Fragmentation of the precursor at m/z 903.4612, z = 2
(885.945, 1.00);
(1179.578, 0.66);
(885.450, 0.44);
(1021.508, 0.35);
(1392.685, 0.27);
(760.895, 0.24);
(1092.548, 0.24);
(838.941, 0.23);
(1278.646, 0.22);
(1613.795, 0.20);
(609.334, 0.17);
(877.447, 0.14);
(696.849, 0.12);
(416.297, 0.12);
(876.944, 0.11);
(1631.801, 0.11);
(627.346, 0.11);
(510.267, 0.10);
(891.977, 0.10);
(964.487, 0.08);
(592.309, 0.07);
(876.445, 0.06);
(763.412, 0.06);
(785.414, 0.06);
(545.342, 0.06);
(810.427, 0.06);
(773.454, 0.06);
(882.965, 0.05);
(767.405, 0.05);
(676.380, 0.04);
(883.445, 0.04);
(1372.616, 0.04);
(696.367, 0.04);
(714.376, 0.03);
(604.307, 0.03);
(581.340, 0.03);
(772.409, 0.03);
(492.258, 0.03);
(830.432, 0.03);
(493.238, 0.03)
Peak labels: 416.30: y3 +LKR; 545.34: y4 +E; 676.38: y5 +M; 763.41: y6 +S; 877.45: y7 +N; 964.49: y8 +S; 1021.51: y9 +G; 1092.55: y10 +A; 1179.58: y11 +S; 1278.65: y12 +V; 1392.69: y13 +N; 696.85: y13^2; 760.90: y14^2 +K; 810.43: y15^2 +V; 838.94: y16^2 +G; 627.35: b6; 714.38: b7 +S; 785.41: b8 +A; 1631.80: b16; 830.43: y16-NH3^2; 510.27: b5-H2O; 609.33: b6-H2O; 696.37: b7-H2O; 767.41: b8-H2O; 1372.62: b14-H2O; 1613.80: b16-H2O
Plausible peptides:
1. EGVKNVSAGSNSMELKR	confident
PTMs: none
Formula: C73H128N24O27S
Theoretical neutral mass: 1804.9101 Da
Error: -1.3 ppm
Explained intensity: 65%
Measured neutral mass: 1804.908 Da

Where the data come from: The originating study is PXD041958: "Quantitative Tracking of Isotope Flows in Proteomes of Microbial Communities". Sample details: organism: acid mine drainage microbial community; material: biofilm; time: time point 0; setting: laboratory bioreactor, 40 °C, aerobic. The proteins underwent trypsin digestion. For these measurements the instrument was LTQ Orbitrap Velos and fragmentation was done by CID.